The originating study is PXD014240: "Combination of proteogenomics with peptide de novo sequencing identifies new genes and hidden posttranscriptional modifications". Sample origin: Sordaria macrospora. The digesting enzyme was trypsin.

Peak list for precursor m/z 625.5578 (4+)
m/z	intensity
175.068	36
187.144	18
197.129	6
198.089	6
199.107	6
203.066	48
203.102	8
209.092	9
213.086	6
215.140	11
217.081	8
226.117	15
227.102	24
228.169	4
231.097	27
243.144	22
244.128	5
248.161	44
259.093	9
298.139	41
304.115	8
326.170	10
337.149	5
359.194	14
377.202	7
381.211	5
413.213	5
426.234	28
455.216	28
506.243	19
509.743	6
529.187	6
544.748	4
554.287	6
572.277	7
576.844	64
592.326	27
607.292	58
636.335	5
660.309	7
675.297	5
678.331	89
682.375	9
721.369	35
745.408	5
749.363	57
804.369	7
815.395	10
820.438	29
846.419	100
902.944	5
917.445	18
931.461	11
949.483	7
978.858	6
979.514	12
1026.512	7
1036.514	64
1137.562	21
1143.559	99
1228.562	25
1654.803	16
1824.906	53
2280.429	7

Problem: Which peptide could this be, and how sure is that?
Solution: {"SDTENKPVEEVKPEAPAATEETK": "almost certain"}

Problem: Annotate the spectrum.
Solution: 197.129: int(PV), 199.107: int(PE-CO), 203.066: b(2), 203.102: int(TE-CO), 209.092: int(PE-H2O), 213.086: int(TE-H2O), 217.081: int(DT), 226.117: int(AAT-H2O), 227.102: int(PE), 228.169: int(VK), 231.097: int(TE), 243.144: int(NK), 244.128: int(AAT), 248.161: y(2), 259.093: int(EE), 298.139: int(PEA), 304.115: b(3), 326.170: int(PVE), 359.194: y(3)-H2O, 377.202: y(3), 426.234: int(KPEA), 455.216: int(PVEE), 506.243: y(4), 529.187: b(5)-H2O, 572.277: y(11)^2+, 607.292: y(5), 636.335: y(12)^2+, 660.309: y(6)-H2O, 675.297: b(6), 678.331: y(6), 682.375: int(PVEEVK), 749.363: y(7), 846.419: y(8), 902.944: b(17)-NH3^2+, 917.445: y(9), 1143.559: y(11), 1228.562: b(11), 1824.906: y(17)
Further peaks fit a co-eluting peptide: LTSEVEGSTSLK/2 at m/z 625.83, with 215.140: b(2), 592.326: y(6), 721.369: y(7), 820.438: y(8), 949.483: y(9), 1036.514: y(10), 1137.562: y(11)